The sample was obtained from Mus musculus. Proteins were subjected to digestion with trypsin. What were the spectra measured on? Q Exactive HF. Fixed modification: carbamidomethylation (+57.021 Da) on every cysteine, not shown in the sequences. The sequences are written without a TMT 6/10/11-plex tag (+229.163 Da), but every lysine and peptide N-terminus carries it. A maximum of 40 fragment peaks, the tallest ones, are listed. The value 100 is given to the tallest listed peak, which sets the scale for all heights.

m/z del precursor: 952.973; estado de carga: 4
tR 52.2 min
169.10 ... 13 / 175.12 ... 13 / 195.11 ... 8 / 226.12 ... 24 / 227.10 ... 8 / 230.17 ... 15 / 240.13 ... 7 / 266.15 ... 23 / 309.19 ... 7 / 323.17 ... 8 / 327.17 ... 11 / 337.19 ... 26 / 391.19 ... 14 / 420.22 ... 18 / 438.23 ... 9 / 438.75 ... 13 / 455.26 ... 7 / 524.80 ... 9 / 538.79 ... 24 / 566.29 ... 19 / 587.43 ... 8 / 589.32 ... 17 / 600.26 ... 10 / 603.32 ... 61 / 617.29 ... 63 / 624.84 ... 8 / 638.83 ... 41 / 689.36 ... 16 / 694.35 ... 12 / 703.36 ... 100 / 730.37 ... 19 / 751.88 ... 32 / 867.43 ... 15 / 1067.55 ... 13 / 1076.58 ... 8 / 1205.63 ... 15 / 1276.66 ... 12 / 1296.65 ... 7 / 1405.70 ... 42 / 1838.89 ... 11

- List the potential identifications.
  KCEAEEAEPPAATQPQTSETQISHLPESER [0.99]

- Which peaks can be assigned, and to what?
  {"y1 +R": 175.12, "y3 +SE": 391.19, "y5 +PE": 617.29, "y6 +L": 730.37, "y7 +H": 867.43, "y9 +IS": 1067.55, "y11 +TQ": 1296.65, "y16": 1838.89, "b1 +K": 587.43, "b3^2 +CE": 438.75, "b5 +AE": 1076.58, "b5^2": 538.79, "b6 +E": 1205.63, "b6^2": 603.32, "b7 +A": 1276.66, "b7^2": 638.83, "b8 +E": 1405.70, "b8^2": 703.36, "b9^2 +P": 751.88, "y5-17": 600.26, "b8-18^2": 694.35, "internal PA": 169.10, "internal PP": 195.11, "internal QP": 226.12, "internal EP": 227.10, "internal PAA": 240.13, "internal PPA": 266.15, "internal TQP": 327.17, "internal PPAA": 337.19, "internal PPAAT": 438.23, "internal PPAATQ": 566.29, "tag ion": 230.17}

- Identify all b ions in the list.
  b1, b3, b5, b6, b7, b8 and b9.